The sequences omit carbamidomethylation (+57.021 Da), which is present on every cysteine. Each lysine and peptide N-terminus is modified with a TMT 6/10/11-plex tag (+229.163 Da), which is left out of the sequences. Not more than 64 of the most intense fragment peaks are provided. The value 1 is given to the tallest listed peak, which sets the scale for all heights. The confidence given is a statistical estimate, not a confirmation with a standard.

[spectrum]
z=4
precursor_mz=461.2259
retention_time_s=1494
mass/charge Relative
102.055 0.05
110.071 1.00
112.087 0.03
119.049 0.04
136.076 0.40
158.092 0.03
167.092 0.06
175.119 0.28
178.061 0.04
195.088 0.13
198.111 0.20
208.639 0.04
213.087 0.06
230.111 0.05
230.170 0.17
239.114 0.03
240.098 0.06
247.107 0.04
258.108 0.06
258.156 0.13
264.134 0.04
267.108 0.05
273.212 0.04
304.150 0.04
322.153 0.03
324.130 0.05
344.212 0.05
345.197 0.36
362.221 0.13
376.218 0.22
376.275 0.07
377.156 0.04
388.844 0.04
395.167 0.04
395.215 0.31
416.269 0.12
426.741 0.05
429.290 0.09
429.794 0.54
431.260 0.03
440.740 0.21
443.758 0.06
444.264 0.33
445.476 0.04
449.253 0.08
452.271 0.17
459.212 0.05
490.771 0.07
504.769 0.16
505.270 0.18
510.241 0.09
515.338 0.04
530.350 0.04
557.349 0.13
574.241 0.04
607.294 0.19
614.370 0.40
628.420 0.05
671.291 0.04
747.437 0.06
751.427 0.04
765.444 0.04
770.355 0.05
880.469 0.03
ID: DVLGHEQYPDHM[+15.9949]R
Confidence: near certain, 99%
Mass error: +0.9 ppm
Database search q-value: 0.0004
Protein match: Transmembrane glycoprotein NMB (Gpnmb, Q6P7C7)
Position in protein: 27-39
Taxon: Rattus norvegicus
Measured neutral mass: 1840.874 Da
Identified fragments:
imm(E) 102.055
imm(H) 110.071
imm(R-NH3) 112.087
imm(Y) 136.076
y1-NH3 158.092
int. GH-CO 167.092
y1 175.119
int. GH 195.088
y3-CH4SO++ 198.111
int. PD 213.087
y3++ 230.111
cleaved tag 230.170
int. HE-CO 239.114
int. EQ-H2O 240.098
int. EQ 258.108
y2-CH4SO 258.156
int. HE 267.108
y2 322.153
int. GHE 324.130
b1 345.197
b5++ 376.218
int. HEQ-H2O 377.156
int. HEQ 395.167
y3-CH4SO 395.215
a2 416.269
b6++ 440.740
b2 444.264
y3 459.212
b7++ 504.769
b7++ M+1 505.270
y4-CH4SO 510.241
b3 557.349
y4 574.241
y5-CH4SO 607.294
b4 614.370
y5 671.291
b5 751.427
y6-CH4SO 770.355
b6 880.469

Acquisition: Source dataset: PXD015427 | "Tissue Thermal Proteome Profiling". The sample is from Rattus norvegicus. The peptides result from digestion with trypsin. Mass spectrometer: Q Exactive. Fragmentation method: HCD.